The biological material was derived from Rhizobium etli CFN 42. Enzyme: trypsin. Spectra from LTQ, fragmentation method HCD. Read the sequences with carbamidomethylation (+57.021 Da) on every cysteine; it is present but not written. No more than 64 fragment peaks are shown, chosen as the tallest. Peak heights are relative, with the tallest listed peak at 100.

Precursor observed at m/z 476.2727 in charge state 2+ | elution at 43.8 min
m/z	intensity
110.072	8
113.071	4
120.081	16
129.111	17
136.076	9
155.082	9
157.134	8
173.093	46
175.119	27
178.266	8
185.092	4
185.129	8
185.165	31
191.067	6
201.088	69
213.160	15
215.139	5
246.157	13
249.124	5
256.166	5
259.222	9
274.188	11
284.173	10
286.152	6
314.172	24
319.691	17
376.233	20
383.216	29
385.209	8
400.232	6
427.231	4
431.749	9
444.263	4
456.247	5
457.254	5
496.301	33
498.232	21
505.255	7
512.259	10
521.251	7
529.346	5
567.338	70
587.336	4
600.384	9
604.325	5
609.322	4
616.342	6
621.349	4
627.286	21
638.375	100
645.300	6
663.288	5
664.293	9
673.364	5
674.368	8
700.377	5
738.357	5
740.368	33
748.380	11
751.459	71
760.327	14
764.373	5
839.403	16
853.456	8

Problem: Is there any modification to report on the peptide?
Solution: Modifications to report: none.

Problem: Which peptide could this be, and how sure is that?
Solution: AELAALHAR
How sure: 99%
Other contenders: none found

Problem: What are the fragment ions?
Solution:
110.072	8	imm. H
113.071	4	?
120.081	16	?
129.111	17	?
136.076	9	?
155.082	9	?
157.134	8	int LA-CO
173.093	46	a2
175.119	27	y1
178.266	8	?
185.092	4	?
185.129	8	int LA
185.165	31	?
191.067	6	?
201.088	69	b2
213.160	15	?
215.139	5	?
246.157	13	y2
249.124	5	?
256.166	5	int LAA
259.222	9	?
274.188	11	?
284.173	10	y5^2
286.152	6	?
314.172	24	b3
319.691	17	y6^2
376.233	20	y7^2
383.216	29	y3
385.209	8	b4
400.232	6	?
427.231	4	?
431.749	9	y8-H2O^2
444.263	4	?
456.247	5	b5
457.254	5	?
496.301	33	y4
498.232	21	?
505.255	7	?
512.259	10	?
521.251	7	?
529.346	5	?
567.338	70	y5
587.336	4	?
600.384	9	?
604.325	5	?
609.322	4	?
616.342	6	?
621.349	4	y6-NH3
627.286	21	?
638.375	100	y6
645.300	6	?
663.288	5	?
664.293	9	?
673.364	5	?
674.368	8	?
700.377	5	?
738.357	5	?
740.368	33	?
748.380	11	?
751.459	71	y7
760.327	14	?
764.373	5	?
839.403	16	?
853.456	8	?

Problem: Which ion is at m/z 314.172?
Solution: The peak at m/z 314.172 belongs to b3, i.e. the first 3 residues (AEL), charge 1+.

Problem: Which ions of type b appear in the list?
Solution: b2, b3, b4 and b5.

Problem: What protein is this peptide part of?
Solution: Probable sugar ABC transporter, ATP-binding protein (RHE_CH02071, Q2K8I1), residues 174 to 182.